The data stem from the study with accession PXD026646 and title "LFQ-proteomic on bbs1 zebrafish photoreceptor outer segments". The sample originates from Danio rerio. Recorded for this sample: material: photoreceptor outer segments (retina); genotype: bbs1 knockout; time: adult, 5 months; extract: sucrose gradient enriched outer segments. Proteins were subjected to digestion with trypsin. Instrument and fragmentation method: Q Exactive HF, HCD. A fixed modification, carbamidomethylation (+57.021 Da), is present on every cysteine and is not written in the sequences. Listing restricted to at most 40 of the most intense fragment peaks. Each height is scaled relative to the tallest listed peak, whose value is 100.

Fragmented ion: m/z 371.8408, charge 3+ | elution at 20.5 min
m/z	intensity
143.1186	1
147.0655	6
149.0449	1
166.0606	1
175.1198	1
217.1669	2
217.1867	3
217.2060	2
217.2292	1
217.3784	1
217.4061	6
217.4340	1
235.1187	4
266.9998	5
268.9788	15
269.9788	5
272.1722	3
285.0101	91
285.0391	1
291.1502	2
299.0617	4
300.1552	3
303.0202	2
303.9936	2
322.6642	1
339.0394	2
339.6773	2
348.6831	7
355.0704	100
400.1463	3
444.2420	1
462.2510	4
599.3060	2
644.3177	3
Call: QSSDPHTWR - 0.90
Molecular formula: C47H68N16O16
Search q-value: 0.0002
Protein's organism: Danio rerio
Peak labels: 175.1198: y1, 462.2510: y3, 599.3060: y4, 300.1552: y4++, 348.6831: y5++, 444.2420: y3-H2O, 291.1502: y4-H2O++, 339.6773: y5-H2O++, 400.1463: b4-H2O